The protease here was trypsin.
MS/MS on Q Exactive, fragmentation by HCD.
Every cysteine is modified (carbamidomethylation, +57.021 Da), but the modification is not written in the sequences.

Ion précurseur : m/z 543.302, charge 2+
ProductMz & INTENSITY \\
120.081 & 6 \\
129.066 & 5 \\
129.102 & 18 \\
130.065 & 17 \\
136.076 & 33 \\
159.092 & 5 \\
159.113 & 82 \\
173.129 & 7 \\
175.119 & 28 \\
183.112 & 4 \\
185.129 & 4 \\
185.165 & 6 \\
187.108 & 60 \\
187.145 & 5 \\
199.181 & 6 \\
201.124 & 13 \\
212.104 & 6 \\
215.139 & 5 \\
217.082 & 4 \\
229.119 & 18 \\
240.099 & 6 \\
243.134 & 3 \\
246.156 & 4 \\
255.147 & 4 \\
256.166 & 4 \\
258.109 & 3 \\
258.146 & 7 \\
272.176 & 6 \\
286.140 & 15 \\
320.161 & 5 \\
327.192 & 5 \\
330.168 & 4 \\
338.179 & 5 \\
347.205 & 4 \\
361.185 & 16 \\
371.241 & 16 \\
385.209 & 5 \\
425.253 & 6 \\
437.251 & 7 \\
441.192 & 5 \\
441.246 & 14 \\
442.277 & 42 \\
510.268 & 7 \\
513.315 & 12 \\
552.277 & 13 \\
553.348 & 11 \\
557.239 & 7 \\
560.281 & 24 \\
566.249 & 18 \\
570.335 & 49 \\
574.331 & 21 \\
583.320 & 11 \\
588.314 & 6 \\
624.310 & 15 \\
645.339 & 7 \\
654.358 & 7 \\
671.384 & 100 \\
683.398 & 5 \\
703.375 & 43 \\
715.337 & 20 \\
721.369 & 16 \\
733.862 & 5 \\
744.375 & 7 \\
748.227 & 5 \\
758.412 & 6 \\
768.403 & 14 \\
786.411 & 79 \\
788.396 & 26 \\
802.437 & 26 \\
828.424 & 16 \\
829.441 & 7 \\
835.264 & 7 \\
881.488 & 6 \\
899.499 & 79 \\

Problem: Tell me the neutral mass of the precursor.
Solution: (m/z − 1.00728) × 2 = 1084.589 Da.

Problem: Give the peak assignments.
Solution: y1 = 175.119, y4 = 442.277, y5 = 513.315, y6 = 570.335, y7 = 671.384, y8 = 786.411, y9 = 899.499, b2 = 187.108, y4-NH3 = 425.253, y7-NH3 = 654.358, y7-H2O++ = 327.192, y8-H2O = 768.403, y9-H2O = 881.488, y9-H2O++ = 441.246, a2 = 159.113, int GA = 129.066, int LD-CO = 201.124, int DT = 217.082, int LD = 229.119, int LDT = 330.168

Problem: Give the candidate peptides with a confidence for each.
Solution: SVLDTGAPGLR
Probability correct: 0.99

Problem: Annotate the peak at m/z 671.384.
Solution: It is y7 at m/z 671.384: the last 7 residues (TGAPGLR), charge 1+.

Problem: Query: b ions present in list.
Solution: b2.

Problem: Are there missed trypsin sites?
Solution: The peptide contains none.

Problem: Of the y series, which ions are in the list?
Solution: y1, y4, y5, y6, y7, y8 and y9.